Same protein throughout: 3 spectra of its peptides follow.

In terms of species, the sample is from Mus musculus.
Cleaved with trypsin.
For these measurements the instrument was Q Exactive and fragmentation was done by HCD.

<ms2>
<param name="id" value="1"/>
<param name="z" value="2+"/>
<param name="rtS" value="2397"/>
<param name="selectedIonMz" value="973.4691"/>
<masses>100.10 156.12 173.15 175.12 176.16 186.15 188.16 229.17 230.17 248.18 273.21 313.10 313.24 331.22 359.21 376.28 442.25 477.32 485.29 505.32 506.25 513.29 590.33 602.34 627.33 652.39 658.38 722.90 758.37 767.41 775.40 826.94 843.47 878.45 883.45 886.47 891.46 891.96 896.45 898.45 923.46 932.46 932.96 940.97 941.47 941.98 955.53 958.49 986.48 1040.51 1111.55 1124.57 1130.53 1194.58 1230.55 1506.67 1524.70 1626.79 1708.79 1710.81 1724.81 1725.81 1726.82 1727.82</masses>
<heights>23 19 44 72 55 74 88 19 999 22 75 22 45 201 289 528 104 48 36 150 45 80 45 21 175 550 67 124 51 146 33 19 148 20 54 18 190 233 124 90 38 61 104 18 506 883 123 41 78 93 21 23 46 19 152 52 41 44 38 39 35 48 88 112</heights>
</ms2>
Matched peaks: 376.28 -> y1 +K[+229.1629] | 505.32 -> y2 +E | 652.39 -> y3 +F | 767.41 -> y4 +D | 896.45 -> y5 +E | 1124.57 -> y6 +K[+100.0160] | 359.21 -> b1 +[+229.1629]-E | 506.25 -> b2 +M[+15.9949] | 878.45 -> y5-18 | 442.25 -> b2-64 | 513.29 -> b3-64 | 627.33 -> b4-64 | 758.37 -> b5-64 | 986.48 -> b6-64 | 1230.55 -> b8-64 | 1506.67 -> b10-64 | 331.22 -> a1 | 941.47 -> p-64(2+) | 230.17 -> intact tag | 941.98 -> p-64(2+) 13C
Leading candidate: [+229.1629]-EM[+15.9949]ANMK[+100.0160]EDFEK[+229.1629]
Assignment confidence: 85%

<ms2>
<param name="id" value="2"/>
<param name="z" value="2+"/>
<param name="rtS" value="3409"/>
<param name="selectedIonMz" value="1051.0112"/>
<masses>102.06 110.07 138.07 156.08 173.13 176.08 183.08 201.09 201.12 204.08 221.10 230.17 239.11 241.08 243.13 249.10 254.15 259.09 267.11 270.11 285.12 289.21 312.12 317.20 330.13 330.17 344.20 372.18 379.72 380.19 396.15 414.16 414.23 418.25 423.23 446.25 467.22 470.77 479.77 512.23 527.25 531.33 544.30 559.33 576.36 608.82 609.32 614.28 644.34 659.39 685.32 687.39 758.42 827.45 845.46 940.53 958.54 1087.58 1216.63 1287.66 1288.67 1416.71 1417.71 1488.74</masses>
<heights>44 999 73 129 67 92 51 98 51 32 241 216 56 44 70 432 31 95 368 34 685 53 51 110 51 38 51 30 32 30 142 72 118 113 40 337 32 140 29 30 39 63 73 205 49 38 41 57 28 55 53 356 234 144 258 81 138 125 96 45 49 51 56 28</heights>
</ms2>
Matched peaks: 285.12 -> y2 +HE | 414.16 -> y3 +E | 527.25 -> y4 +L | 614.28 -> y5 +S | 685.32 -> y6 +A | 317.20 -> b1 +[+229.1629]-S | 446.25 -> b2 +E | 559.33 -> b3 +L | 687.39 -> b4 +Q | 758.42 -> b5 +A | 845.46 -> b6 +S | 958.54 -> b7 +L | 1087.58 -> b8 +E | 1216.63 -> b9 +E | 1287.66 -> b10 +A | 1416.71 -> b11 +E | 267.11 -> y2-18 | 396.15 -> y3-18 | 827.45 -> b6-18 | 940.53 -> b7-18 | 289.21 -> a1 | 418.25 -> a2 | 531.33 -> a3 | 659.39 -> a4 | 173.13 -> SL-28 internal | 183.08 -> EA-18 internal | 201.09 -> EA internal | 201.12 -> SL internal | 241.08 -> EE-18 internal | 243.13 -> EL internal | 259.09 -> EE internal | 312.12 -> EEA-18 internal | 330.13 -> EEA internal | 330.17 -> SLE internal | 372.18 -> LEE internal | 380.19 -> LEH internal | 467.22 -> SLEH internal | 102.06 -> E immonium | 110.07 -> H immonium | 230.17 -> intact tag | 1288.67 -> b10 13C | 1417.71 -> b11 13C
Leading candidate: [+229.1629]-SELQASLEEAEASLEHE
Assignment confidence: 99%

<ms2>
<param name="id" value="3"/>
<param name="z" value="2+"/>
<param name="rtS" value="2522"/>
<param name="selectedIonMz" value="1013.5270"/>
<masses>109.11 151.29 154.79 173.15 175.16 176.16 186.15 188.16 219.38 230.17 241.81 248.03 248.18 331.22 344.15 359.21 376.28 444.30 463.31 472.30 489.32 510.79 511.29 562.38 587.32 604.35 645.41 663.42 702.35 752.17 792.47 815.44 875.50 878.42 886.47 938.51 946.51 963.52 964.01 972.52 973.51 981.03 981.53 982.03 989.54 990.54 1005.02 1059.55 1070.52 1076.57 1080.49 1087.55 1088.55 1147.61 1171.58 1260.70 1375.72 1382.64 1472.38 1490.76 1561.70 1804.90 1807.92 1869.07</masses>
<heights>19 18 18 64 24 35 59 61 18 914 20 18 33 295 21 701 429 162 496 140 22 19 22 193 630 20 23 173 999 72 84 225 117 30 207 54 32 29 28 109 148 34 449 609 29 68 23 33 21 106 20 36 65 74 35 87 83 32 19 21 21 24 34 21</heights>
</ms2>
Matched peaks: 376.28 -> y1 +K[+229.1629] | 463.31 -> y2 +S | 562.38 -> y3 +V | 663.42 -> y4 +T | 792.47 -> y5 +E | 359.21 -> b1 +[+229.1629]-E | 472.30 -> b2 +I | 587.32 -> b3 +D | 702.35 -> b4 +D | 815.44 -> b5 +L | 886.47 -> b6 +A | 973.51 -> b7 +S | 1087.55 -> b8 +N | 645.41 -> y4-18 | 875.50 -> y6-64 | 989.54 -> y7-64 | 1076.57 -> y8-64 | 1147.61 -> y9-64 | 1260.70 -> y10-64 | 1375.72 -> y11-64 | 1490.76 -> y12-64 | 1070.52 -> b8-17 | 331.22 -> a1 | 444.30 -> a2 | 1059.55 -> a8 | 981.53 -> p-64(2+) | 344.15 -> IDD internal | 230.17 -> intact tag | 982.03 -> p-64(2+) 13C
Leading candidate: [+229.1629]-EIDDLASNM[+15.9949]ETVSK[+229.1629]
Assignment confidence: 99%

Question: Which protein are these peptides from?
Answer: Myosin-4 (Myh4, Q5SX39).